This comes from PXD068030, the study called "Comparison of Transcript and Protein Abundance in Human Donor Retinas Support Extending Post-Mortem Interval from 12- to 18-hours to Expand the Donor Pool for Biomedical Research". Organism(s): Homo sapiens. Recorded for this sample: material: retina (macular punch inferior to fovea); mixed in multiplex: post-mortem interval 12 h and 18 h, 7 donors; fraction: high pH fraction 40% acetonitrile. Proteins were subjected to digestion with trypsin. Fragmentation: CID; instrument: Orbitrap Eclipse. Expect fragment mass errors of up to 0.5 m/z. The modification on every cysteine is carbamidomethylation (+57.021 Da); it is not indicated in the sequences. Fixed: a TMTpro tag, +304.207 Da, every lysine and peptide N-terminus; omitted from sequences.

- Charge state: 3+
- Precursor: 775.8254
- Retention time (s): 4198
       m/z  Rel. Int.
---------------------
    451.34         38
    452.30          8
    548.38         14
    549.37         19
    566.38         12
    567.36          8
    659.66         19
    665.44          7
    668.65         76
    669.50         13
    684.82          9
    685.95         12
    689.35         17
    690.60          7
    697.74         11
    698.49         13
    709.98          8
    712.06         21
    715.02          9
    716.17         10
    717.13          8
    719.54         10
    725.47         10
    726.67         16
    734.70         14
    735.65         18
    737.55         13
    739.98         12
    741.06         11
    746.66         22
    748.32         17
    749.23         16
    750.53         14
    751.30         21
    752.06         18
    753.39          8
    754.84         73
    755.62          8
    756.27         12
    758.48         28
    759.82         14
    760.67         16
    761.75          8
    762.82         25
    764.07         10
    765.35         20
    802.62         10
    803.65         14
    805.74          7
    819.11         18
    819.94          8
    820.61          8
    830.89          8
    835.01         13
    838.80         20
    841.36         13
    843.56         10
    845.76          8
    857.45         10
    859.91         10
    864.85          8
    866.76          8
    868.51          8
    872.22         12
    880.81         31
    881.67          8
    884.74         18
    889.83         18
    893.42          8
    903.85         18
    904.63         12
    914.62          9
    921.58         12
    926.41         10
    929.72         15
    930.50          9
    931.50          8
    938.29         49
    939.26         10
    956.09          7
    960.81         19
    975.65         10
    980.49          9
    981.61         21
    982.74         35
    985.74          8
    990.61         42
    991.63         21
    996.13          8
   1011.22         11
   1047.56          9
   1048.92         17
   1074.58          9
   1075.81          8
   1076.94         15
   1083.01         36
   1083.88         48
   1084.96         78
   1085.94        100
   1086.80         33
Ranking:
1) TIGILTKPDLVDK, probability 99%
Intensity explained: 23%; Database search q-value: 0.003; Source protein: Interferon-induced GTP-binding protein Mx1 (MX1, P20591); Species: Homo sapiens; Residues whose order the peaks leave open: I2-I4, D9-L10
Assigned peaks:
- y1, 451.34
- a3 or y2-18, 548.38
- y2, 566.38
- y3, 665.44
- b7^2, 668.65
- b4, 689.35
- y7^2, 712.06
- b5, 802.62
- y9^2, 819.11
- b10^2, 830.89
- y10-18^2, 866.76
- b11^2, 880.81
- y5, 893.42
- b12^2, 938.29
- y12^2, 960.81
- y6, 990.61
- y6 iso1, 991.63